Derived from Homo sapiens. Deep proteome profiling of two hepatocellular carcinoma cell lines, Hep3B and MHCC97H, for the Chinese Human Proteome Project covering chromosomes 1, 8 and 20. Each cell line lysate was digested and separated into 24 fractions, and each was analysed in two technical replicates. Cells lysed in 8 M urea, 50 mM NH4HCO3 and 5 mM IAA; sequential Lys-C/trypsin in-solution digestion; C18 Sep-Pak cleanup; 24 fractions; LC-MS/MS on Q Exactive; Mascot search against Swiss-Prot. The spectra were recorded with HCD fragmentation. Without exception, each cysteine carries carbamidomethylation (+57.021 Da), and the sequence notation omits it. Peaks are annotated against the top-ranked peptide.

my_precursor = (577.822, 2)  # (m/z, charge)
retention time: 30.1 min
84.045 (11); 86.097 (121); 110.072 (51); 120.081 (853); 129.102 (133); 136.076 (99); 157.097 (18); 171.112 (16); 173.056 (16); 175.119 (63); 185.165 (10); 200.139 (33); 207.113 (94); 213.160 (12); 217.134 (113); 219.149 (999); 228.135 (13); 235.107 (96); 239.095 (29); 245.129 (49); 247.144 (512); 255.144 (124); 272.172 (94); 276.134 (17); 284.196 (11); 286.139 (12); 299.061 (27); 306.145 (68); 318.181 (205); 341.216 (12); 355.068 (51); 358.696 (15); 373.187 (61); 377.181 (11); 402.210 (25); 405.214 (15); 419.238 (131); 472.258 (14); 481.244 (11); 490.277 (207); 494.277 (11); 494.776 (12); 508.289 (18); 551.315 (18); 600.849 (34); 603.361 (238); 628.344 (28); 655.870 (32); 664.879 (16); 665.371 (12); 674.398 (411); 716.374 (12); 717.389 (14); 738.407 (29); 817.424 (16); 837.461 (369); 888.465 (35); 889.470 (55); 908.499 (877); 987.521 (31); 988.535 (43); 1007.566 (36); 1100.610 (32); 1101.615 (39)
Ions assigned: y1 +R at 175.119, y2 +P at 272.172, y3 +F at 419.238, y4 +A at 490.277, y5 +L at 603.361, y6 +A at 674.398, y7 +Y at 837.461, y8 +A at 908.499, y9 +V at 1007.566, b2 +FV at 247.144, b3 +A at 318.181, b4 +Y at 481.244, b6 +AL at 665.371, y2-NH3 at 255.144, y3-NH3 at 402.210, a2 at 219.149, internal VA at 171.112, internal AY-CO at 207.113, internal FP-CO at 217.134, internal AY at 235.107, internal FP at 245.129, internal AYA at 306.145, internal VAYA at 405.214, immonium L/I at 86.097, immonium F at 120.081, immonium Y at 136.076
Candidate sequences:
#1 FVAYALAFPR: confident, 99%
Explained intensity: 85% | Bonds covered: 9 of 9 | Order not shown by the fragments: none